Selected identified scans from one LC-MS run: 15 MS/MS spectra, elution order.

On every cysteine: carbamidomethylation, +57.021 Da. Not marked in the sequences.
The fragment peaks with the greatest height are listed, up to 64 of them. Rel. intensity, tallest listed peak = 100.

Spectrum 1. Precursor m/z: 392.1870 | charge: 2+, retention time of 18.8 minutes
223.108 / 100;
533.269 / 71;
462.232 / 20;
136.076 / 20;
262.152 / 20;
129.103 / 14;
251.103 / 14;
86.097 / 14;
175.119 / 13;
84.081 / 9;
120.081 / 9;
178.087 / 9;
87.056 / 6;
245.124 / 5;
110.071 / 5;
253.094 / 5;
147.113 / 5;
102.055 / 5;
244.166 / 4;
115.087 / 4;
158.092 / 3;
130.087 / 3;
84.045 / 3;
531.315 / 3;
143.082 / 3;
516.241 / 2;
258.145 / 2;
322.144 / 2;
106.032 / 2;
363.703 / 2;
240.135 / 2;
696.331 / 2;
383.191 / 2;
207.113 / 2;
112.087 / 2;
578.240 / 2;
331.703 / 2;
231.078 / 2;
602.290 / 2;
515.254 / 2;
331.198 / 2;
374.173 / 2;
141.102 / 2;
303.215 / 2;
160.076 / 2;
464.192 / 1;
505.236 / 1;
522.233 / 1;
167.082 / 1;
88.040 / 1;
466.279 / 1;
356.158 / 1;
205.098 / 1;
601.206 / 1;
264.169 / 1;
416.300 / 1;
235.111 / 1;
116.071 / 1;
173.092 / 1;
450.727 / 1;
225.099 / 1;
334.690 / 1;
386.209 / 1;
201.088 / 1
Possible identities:
- SYAAESR (prob. 0.98)
Matched peaks: y1+ +R at 175.119, y2+ +S at 262.152, y4+ +AE at 462.232, y5+ +A at 533.269, y6+ +Y at 696.331, b2+ +SY at 251.103, b3+ +A at 322.144, y1-NH3+ at 158.092, y2-NH3+ at 245.124, y5-H2O+ at 515.254, y5-NH3+ at 516.241, a2+ at 223.108, internal AA-CO at 115.087, internal AA at 143.082, internal AE-CO at 173.092, internal AE at 201.088, imm E-H2O at 84.045, imm E at 102.055, imm R-NH3 at 112.087, imm Y at 136.076

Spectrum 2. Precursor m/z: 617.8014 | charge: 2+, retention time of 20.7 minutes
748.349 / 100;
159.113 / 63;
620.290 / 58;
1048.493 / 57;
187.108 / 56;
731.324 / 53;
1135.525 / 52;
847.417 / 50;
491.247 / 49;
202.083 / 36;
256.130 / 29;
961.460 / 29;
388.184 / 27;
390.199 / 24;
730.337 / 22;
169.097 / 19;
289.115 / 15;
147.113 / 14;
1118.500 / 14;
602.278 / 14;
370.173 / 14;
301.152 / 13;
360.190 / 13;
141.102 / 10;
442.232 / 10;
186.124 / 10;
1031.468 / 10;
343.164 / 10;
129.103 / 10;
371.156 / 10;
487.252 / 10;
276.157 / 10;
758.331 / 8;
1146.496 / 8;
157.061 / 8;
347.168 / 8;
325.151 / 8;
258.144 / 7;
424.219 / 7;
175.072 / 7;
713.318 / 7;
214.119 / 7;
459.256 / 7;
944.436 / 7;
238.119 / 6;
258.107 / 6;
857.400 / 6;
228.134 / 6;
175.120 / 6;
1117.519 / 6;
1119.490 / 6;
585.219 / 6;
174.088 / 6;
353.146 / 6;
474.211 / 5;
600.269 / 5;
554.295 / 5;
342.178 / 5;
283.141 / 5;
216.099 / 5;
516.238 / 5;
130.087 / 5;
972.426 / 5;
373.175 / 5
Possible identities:
- VSSNVQETNEK (prob. 0.99)
Matched peaks: y1+ +K at 147.113, y2+ +E at 276.157, y3+ +N at 390.199, y4+ +T at 491.247, y5+ +E at 620.290, y6+ +Q at 748.349, y7+ +V at 847.417, y8+ +N at 961.460, y9+ +S at 1048.493, y10+ +S at 1135.525, b2+ +VS at 187.108, b4+ +SN at 388.184, b5+ +V at 487.252, y1-H2O+ at 129.103, y1-NH3+ at 130.087, y2-H2O+ at 258.144, y3-NH3+ at 373.175, y5-H2O+ at 602.278, y6-H2O+ at 730.337, y6-NH3+ at 731.324, y8-NH3+ at 944.436, y9-NH3+ at 1031.468, y9-NH3++ at 516.238, y10-H2O+ at 1117.519, y10-NH3+ at 1118.500, b2-H2O+ at 169.097, b3-H2O+ at 256.130, b4-H2O+ at 370.173, b4-NH3+ at 371.156, a2+ at 159.113, a4+ at 360.190, a5+ at 459.256, internal SS-H2O at 157.061, internal SN-CO at 174.088, internal SS at 175.072, internal NV-CO at 186.124, internal SN at 202.083, internal NV at 214.119, internal TN at 216.099, internal VQ at 228.134, internal QE at 258.107, internal SNV-H2O at 283.141, internal SSN at 289.115, internal SNV at 301.152, internal NVQ at 342.178

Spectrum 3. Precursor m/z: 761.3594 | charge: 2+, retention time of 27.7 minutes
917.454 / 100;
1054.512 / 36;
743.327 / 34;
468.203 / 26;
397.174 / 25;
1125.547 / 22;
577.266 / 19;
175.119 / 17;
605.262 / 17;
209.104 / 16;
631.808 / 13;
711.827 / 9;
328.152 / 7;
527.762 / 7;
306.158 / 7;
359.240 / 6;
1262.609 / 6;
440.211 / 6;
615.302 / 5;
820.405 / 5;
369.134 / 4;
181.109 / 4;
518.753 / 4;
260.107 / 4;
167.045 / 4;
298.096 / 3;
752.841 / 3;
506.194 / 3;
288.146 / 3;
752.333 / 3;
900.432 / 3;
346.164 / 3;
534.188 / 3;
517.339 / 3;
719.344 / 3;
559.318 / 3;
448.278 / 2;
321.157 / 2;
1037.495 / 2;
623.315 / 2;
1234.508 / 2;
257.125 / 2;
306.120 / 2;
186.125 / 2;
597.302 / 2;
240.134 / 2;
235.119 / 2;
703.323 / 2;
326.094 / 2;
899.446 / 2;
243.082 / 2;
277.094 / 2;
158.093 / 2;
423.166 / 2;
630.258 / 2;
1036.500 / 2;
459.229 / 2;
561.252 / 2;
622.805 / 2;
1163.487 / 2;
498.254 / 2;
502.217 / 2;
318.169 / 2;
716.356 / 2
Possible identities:
- VCHAHPTCAEALR (prob. 0.99)
Matched peaks: y1+ +R at 175.119, y3+ +AL at 359.240, y5+ +AE at 559.318, y6+ +C at 719.344, y7+ +T at 820.405, y8+ +P at 917.454, y8++ at 459.229, y9+ +H at 1054.512, y9++ at 527.762, y10+ +A at 1125.547, y11+ +H at 1262.609, y11++ at 631.808, y12++ +C at 711.827, b2+ +VC at 260.107, b4+ +HA at 468.203, b5+ +H at 605.262, b10+ at 1163.487, b11+ +A at 1234.508, y1-NH3+ at 158.093, y8-H2O+ at 899.446, y8-NH3+ at 900.432, y9-H2O+ at 1036.500, y9-NH3+ at 1037.495, y9-H2O++ at 518.753, y11-H2O++ at 622.805, a4+ at 440.211, a5+ at 577.266, prec-NH3++ at 752.841, internal HA-CO at 181.109, internal HA at 209.104, internal HP at 235.119, internal CH at 298.096, internal AHP at 306.158, internal HAH at 346.164, internal CHA at 369.134, internal CHAH at 506.194, internal PTCAEA at 630.258

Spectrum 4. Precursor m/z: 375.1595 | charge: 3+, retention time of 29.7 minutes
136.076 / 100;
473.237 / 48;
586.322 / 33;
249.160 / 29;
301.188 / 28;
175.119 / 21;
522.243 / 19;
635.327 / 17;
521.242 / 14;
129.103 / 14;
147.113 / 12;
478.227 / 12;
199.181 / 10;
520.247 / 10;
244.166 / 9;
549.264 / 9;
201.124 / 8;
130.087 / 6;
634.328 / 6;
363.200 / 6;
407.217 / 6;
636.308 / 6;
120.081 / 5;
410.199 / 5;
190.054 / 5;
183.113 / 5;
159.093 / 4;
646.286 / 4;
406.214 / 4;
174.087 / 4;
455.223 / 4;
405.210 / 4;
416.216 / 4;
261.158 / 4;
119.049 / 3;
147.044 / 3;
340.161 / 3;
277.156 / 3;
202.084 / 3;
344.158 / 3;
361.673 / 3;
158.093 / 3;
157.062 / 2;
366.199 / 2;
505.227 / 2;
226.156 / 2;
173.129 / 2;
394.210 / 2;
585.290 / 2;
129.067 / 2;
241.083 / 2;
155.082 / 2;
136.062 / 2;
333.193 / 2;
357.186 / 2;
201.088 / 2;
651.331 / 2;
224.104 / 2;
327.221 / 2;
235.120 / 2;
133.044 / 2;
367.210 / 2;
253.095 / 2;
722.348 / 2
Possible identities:
- [Acetyl]-M[Oxidation]DPHDHWK (prob. 0.90)
Matched peaks: y1+ +K at 147.113, y2+ +W at 333.193, y5++ +HDH at 361.673, y6++ +P at 410.199, b1+ +[Acetyl]-M[Oxidation] at 190.054, y1-H2O+ at 129.103, y1-NH3+ at 130.087, b2-CH4SO+ at 241.083, imm W at 159.093

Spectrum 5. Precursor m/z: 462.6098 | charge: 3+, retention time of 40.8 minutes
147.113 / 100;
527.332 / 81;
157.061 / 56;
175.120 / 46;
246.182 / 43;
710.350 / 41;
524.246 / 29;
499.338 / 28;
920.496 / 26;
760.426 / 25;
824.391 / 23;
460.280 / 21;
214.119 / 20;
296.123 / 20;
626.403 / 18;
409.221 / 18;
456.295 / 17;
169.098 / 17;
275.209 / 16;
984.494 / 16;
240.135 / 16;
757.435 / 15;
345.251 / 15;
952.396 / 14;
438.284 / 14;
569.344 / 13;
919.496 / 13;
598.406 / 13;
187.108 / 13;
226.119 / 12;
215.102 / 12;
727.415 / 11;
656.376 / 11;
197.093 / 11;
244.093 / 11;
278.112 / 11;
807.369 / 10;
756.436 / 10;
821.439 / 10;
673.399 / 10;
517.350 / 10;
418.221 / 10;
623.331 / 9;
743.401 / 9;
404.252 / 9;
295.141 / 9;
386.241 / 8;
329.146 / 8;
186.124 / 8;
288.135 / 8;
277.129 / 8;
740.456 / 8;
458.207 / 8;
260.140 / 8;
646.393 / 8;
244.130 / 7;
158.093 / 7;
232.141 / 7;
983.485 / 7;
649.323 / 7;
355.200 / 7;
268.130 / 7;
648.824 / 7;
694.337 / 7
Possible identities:
- RLVSAVNEIEKK (prob. 0.99)
Matched peaks: y1+ +K at 147.113, y2+ +K at 275.209, y3+ +E at 404.252, y6+ +NEI at 760.426, b4+ at 456.295, b5+ +A at 527.332, b6+ +V at 626.403, y3-H2O+ at 386.241, y6-NH3+ at 743.401, b4-H2O+ at 438.284, a5+ at 499.338, a6+ at 598.406

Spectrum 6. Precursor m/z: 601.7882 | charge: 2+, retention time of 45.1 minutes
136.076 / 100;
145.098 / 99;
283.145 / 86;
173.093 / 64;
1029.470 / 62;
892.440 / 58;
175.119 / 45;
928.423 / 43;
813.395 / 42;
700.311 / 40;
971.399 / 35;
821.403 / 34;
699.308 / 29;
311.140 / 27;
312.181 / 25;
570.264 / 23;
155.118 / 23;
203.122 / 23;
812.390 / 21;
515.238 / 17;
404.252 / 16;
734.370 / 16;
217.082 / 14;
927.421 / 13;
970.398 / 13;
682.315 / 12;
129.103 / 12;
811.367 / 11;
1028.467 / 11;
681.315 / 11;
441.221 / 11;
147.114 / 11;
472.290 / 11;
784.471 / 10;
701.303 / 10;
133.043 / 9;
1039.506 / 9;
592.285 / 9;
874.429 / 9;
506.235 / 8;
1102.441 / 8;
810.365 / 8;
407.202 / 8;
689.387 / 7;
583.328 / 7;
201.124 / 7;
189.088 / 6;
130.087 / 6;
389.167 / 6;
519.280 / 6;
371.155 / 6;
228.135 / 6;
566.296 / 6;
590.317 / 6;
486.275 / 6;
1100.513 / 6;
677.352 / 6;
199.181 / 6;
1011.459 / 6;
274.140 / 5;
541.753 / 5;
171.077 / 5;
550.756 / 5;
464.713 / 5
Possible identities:
- YFASGSADGSIK (prob. 0.99)
Matched peaks: y1+ +K at 147.114, y4+ +GSI at 404.252, y5+ +D at 519.280, y6+ +A at 590.317, y7+ +S at 677.352, y8+ +G at 734.370, y9+ +S at 821.403, y10+ +A at 892.440, y11+ +F at 1039.506, b2+ +YF at 311.140, y1-H2O+ at 129.103, y1-NH3+ at 130.087, y10-H2O+ at 874.429, a2+ at 283.145, imm Y at 136.076

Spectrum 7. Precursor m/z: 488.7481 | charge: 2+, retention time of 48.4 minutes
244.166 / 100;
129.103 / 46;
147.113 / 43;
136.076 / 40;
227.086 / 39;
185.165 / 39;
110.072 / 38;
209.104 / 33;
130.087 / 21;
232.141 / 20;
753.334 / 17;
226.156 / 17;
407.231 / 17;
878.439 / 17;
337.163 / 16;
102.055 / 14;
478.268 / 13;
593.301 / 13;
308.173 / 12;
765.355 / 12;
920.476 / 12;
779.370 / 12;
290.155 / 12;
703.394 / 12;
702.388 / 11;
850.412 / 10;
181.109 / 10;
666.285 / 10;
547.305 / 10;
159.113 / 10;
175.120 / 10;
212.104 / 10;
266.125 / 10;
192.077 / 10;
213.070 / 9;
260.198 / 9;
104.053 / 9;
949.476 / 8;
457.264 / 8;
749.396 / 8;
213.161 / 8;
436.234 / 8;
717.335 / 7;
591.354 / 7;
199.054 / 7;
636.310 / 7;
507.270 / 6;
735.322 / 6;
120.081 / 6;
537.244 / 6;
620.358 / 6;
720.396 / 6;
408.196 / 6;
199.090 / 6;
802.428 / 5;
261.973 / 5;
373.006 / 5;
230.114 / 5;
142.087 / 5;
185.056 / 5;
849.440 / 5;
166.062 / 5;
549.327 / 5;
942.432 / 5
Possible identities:
- DSAGVLMQR (prob. 0.90)
Matched peaks: y1+ +R at 175.120, y4+ +LMQ at 547.305, y6+ +GV at 703.394, b2-H2O+ at 185.056, imm M at 104.053

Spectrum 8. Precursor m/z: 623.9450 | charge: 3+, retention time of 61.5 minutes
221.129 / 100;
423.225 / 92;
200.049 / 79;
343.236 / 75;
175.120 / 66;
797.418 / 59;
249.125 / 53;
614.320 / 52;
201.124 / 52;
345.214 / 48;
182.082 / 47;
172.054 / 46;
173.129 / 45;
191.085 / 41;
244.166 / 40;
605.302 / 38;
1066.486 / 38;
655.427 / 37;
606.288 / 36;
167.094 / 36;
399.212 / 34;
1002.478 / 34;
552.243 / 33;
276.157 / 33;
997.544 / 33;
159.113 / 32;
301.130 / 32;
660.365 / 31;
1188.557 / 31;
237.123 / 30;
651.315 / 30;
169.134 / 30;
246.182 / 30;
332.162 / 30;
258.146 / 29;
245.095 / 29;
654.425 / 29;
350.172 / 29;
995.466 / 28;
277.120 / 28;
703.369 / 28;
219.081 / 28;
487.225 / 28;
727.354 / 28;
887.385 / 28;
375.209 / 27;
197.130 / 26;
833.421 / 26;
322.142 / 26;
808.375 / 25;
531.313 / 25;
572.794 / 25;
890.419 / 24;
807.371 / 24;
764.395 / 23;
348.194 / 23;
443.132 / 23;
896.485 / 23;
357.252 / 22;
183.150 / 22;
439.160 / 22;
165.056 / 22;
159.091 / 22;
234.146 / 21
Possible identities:
- MSVYHWSM[Oxidation]EGDSTPVK (prob. 0.90)
Matched peaks: y2+ +VK at 246.182, y3+ +P at 343.236, y5+ +ST at 531.313, y7+ +GD at 703.369, y10+ +SM[Oxidation]E at 1066.486, b2+ +MS at 219.081, y10-CH4SO+ at 1002.478, y11-CH4SO+ at 1188.557, a2+ at 191.085, imm W at 159.091

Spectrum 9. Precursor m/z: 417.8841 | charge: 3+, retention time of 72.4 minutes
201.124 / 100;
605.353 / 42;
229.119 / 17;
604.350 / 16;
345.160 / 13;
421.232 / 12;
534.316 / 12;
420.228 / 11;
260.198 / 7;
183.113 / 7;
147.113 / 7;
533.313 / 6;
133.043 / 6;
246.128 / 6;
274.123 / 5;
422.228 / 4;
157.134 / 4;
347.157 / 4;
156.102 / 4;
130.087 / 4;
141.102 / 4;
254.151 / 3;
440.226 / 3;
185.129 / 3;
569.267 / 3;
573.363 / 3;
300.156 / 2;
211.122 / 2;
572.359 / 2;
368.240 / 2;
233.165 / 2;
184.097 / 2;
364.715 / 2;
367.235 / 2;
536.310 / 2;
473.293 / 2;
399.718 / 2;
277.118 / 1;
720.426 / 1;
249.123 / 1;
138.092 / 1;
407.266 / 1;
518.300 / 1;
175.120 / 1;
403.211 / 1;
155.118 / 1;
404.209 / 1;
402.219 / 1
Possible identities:
- ARPDEFEFLK (prob. 0.90)
Matched peaks: y1+ +K at 147.113, y2+ +L at 260.198, y3+ +F at 407.266, y4+ +E at 536.310, b4+ at 440.226, b5+ +E at 569.267, y1-NH3+ at 130.087, y4-H2O+ at 518.300, b2-NH3+ at 211.122

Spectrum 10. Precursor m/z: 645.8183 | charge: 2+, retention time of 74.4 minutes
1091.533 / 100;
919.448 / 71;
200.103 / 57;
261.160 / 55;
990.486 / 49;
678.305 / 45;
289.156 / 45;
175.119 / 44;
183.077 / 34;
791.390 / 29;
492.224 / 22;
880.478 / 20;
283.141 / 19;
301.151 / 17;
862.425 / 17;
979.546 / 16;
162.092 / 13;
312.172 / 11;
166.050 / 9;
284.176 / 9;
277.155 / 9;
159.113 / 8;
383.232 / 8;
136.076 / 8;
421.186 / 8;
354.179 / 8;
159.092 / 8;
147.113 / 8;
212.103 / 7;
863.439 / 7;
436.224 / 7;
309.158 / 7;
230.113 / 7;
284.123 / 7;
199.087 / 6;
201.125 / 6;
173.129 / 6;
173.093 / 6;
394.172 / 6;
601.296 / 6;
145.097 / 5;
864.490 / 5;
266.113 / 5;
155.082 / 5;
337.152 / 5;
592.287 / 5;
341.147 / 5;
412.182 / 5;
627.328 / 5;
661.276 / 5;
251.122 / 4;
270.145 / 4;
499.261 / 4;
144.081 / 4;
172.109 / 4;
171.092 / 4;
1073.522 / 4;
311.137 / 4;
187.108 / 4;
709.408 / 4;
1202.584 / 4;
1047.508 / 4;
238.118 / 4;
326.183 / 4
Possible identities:
- AQTAGALWAMDR (prob. 0.99)
Matched peaks: y1+ +R at 175.119, y3+ +MD at 421.186, y4+ +A at 492.224, y5+ +W at 678.305, y6+ +L at 791.390, y7+ +A at 862.425, y8+ +G at 919.448, y9+ +A at 990.486, y10+ +T at 1091.533, b2+ +AQ at 200.103, b3+ +T at 301.151, y5-NH3+ at 661.276, y10-H2O+ at 1073.522, y11-H2O++ at 601.296, b2-NH3+ at 183.077, b3-H2O+ at 283.141, b3-NH3+ at 284.123, b4-H2O+ at 354.179, b5-NH3+ at 412.182, a2+ at 172.109, internal TA-CO at 145.097, internal TA-H2O at 155.082, internal TA at 173.093, internal QT-H2O at 212.103, internal QT at 230.113, imm W at 159.092

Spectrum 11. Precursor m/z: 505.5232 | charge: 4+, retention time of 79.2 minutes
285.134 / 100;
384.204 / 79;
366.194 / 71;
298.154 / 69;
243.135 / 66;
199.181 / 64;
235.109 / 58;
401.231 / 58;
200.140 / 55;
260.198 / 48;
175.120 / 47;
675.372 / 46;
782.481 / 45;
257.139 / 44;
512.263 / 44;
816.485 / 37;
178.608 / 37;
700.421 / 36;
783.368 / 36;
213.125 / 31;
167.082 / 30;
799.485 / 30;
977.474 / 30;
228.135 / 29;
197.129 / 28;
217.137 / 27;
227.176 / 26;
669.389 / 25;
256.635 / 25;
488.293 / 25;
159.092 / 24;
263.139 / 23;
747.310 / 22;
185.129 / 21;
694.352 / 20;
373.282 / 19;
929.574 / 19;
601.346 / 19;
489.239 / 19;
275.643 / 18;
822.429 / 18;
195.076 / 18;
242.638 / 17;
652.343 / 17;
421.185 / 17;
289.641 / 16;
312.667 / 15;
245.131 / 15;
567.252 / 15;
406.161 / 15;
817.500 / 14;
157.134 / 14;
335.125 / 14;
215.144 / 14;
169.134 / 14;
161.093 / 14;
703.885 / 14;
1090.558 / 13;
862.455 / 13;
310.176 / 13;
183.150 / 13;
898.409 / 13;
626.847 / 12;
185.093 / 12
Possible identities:
- HFVQTGPADHLSNLEILK (prob. 0.99)
Matched peaks: y2+ +LK at 260.198, y3+ +I at 373.282, y7+ at 816.485, y8+ +L at 929.574, y11++ +ADH at 626.847, y12++ +P at 675.372, y13++ +G at 703.885, b2+ +HF at 285.134, b3+ +V at 384.204, b4+ +Q at 512.263, b4++ at 256.635, b3-H2O+ at 366.194, b5-H2O++ at 298.154, a2+ at 257.139, internal PADH at 421.185

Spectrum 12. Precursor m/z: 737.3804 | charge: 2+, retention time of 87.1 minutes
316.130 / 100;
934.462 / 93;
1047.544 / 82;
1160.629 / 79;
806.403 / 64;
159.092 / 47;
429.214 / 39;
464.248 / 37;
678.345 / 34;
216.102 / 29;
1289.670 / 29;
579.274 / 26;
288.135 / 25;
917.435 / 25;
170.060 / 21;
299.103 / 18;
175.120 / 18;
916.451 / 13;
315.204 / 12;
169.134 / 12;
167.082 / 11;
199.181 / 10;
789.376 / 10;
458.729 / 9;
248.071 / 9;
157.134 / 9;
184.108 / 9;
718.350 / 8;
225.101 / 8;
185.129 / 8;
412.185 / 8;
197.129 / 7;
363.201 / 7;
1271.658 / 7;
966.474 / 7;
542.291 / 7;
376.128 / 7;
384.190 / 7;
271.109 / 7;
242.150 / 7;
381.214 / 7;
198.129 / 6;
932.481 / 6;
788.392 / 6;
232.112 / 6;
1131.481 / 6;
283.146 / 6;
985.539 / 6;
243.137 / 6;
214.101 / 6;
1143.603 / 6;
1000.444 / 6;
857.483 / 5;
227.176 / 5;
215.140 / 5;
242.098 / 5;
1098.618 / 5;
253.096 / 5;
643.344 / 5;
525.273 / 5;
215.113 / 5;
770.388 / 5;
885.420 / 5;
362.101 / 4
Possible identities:
- SCQIQTLYVSFK (prob. 0.90)
Matched peaks: y3+ +SFK at 381.214, y5+ +YV at 643.344, y7+ +TL at 857.483, y8+ +Q at 985.539, y9+ +I at 1098.618, b2+ +SC at 248.071, b3+ +Q at 376.128, y3-H2O+ at 363.201
Probable second peptide in the scan: WELLQQVDTSTR (2+, m/z 738.37): y1+ at 175.120, b2+ at 316.130, b3+ at 429.214, y4+ at 464.248, y5+ at 579.274, y6+ at 678.345, y7+ at 806.403, y8+ at 934.462, y9+ at 1047.544, y10+ at 1160.629, y11+ at 1289.670

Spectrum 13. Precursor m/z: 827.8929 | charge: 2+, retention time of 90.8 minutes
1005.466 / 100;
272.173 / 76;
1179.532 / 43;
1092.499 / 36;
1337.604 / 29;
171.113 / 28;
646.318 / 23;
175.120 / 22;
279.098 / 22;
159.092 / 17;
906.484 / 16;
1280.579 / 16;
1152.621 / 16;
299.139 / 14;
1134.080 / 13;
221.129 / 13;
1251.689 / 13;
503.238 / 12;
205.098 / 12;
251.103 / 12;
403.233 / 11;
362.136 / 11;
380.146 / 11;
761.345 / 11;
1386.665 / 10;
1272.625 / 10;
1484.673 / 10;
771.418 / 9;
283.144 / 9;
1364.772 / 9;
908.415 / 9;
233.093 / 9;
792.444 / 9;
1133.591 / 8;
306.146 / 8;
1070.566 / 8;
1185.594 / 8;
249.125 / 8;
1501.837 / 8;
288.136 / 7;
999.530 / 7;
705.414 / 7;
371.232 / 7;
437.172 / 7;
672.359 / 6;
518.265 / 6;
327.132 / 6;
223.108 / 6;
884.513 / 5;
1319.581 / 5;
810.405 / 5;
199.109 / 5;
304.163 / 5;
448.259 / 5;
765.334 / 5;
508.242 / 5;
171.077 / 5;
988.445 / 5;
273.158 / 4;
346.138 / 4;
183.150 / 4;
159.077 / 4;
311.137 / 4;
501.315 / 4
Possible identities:
- GIFGTSSPFDQDVER (prob. 0.99)
Matched peaks: y1+ +R at 175.120, y2+ +E at 304.163, y3+ +V at 403.233, y5+ +QD at 646.318, y6+ +D at 761.345, y7+ +F at 908.415, y8+ +P at 1005.466, y8++ at 503.238, y9+ +S at 1092.499, y10+ +S at 1179.532, y11+ +T at 1280.579, y12+ +G at 1337.604, y13+ +F at 1484.673, b2+ +GI at 171.113, y8-NH3+ at 988.445, y12-H2O+ at 1319.581, internal GT at 159.077, internal FG at 205.098, internal FGT-H2O at 288.136, internal FGT at 306.146
Probable second peptide in the scan: YDTFYYSTPTWENHHLVFVNSGFTKPR (4+, m/z 827.40): y2+ at 272.173, b2+ at 279.098, b3+ at 380.146, y4+ at 501.315, y7+ at 792.444, y8+ at 906.484, y10+ at 1152.621, y11+ at 1251.689, y12+ at 1364.772, y13+ at 1501.837

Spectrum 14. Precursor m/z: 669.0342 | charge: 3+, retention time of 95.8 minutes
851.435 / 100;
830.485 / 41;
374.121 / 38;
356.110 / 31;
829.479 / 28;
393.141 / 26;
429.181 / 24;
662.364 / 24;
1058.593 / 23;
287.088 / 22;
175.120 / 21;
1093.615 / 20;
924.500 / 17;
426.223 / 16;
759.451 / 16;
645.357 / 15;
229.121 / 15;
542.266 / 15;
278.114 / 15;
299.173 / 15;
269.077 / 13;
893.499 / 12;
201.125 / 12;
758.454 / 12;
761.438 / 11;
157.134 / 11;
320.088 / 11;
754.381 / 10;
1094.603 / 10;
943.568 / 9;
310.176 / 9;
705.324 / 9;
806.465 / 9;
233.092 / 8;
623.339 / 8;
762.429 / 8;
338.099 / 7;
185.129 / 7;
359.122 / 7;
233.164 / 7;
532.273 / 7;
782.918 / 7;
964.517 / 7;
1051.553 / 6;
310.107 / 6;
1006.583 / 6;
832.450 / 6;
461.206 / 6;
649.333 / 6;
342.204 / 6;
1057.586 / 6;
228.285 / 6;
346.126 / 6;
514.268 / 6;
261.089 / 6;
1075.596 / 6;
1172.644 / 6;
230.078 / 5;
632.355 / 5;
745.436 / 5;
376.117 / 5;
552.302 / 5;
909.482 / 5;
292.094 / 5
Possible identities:
- IDLVDDQISLSGPHGIIGR (prob. 0.90)
Matched peaks: y1+ +R at 175.120, y8+ at 806.465, y9+ +S at 893.499, y10+ +L at 1006.583, y11+ +S at 1093.615, y15++ at 782.918, y16++ +V at 832.450, b2+ +ID at 229.121, b3+ +L at 342.204, y11-H2O+ at 1075.596, a2+ at 201.125

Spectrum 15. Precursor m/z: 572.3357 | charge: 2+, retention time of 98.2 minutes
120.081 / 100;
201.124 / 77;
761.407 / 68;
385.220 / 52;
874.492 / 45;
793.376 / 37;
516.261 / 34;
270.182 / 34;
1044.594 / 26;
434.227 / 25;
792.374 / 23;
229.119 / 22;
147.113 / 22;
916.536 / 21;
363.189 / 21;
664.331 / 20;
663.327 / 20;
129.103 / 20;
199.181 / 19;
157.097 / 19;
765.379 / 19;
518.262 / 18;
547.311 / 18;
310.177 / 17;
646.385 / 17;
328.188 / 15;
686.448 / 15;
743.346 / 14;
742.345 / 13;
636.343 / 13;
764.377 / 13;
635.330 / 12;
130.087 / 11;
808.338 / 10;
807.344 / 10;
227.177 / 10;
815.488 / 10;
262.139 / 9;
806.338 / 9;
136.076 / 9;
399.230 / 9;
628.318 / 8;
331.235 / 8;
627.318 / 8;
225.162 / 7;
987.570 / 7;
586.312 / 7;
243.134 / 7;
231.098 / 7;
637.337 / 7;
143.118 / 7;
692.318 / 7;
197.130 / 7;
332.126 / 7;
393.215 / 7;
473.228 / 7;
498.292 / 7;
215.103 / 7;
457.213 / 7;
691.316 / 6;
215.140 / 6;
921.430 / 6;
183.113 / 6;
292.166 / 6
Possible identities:
- VGLIDVLATDK (prob. 0.99)
Matched peaks: y1+ +K at 147.113, y2+ +D at 262.139, y3+ +T at 363.189, y4+ +A at 434.227, y5+ +L at 547.311, y6+ +V at 646.385, y7+ +D at 761.407, y8+ +I at 874.492, y9+ +L at 987.570, y10+ +G at 1044.594, b2+ +VG at 157.097, b3+ +L at 270.182, b5+ +ID at 498.292, y1-NH3+ at 130.087, a2+ at 129.103, internal IDV at 328.188
Probable second peptide in the scan: RLDMFELDSFM[Oxidation]YK (3+, m/z 570.93): y2+ at 310.177, b3+ at 385.220, y3+ at 457.213, b4+ at 516.261, b5+ at 663.327, y5+ at 691.316, b6+ at 792.374, y6+ at 806.338

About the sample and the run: The biological source of the sample is Bombyx mori. Developmental time course of the silkworm Bombyx mori covering egg, larval, pupal and adult stages, profiled by paired proteomics and 3' RNA-seq from the same whole-animal samples. Five pooled replicates per timepoint were measured by label-free single-shot proteomics to characterise stage-specific protein dynamics and compare them with transcripts and with Drosophila melanogaster. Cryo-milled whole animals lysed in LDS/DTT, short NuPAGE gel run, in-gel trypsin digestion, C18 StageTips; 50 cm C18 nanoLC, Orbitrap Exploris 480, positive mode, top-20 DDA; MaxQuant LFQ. Recorded for this sample: material: whole animal; time: pupa, day 3 post-pupation; stage: pupa. Proteins were digested with trypsin. Mass spectrometer: Orbitrap Exploris 480. Fragmentation method: HCD.